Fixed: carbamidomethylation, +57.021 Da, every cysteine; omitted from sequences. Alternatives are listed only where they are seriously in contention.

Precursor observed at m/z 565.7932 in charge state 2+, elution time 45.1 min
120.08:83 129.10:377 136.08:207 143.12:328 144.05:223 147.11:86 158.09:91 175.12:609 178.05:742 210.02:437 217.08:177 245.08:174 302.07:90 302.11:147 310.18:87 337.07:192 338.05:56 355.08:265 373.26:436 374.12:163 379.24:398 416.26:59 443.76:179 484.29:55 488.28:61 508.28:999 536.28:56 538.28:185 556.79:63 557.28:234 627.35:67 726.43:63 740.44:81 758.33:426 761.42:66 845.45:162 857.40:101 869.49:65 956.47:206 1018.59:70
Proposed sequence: DEEIRDVVR
Estimated confidence: confident
Also possible: none in contention
Modifications: none; Formula: C46H79N15O18; Theoretical neutral mass: 1129.5728 Da; Precursor mass error: -0.8 ppm; Intensity explained: 54%; Bond coverage: 7 of 8; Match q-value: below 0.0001; Protein match: Chaperone protein ClpB (clpB, A0A3Q8CCA7); Precursor neutral mass: 1129.572 Da; Residues the ladder does not order: I4-R5
Fragment assignments:
175.12 y1 +R
373.26 y3 +VV
488.28 y4 +D
379.24 y6++ +IR
443.76 y7++ +E
508.28 y8++ +E
245.08 b2 +DE
374.12 b3 +E
758.33 b6 +IRD
857.40 b7 +V
956.47 b8 +V
158.09 y1-NH3
627.35 y5-NH3
740.44 y6-NH3
869.49 y7-NH3
217.08 a2
556.79 precursor-H2O++
557.28 precursor-NH3++
484.29 internal IRDV

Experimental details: The sample: organism: Liquorilactobacillus hordei; strain: TMW 1.1822; material: whole culture cells; treatment: none (single culture); time: 10 hour; medium: water kefir medium. Digestion protease: trypsin. Peptides were fragmented with HCD and the spectra were recorded on Q Exactive HF.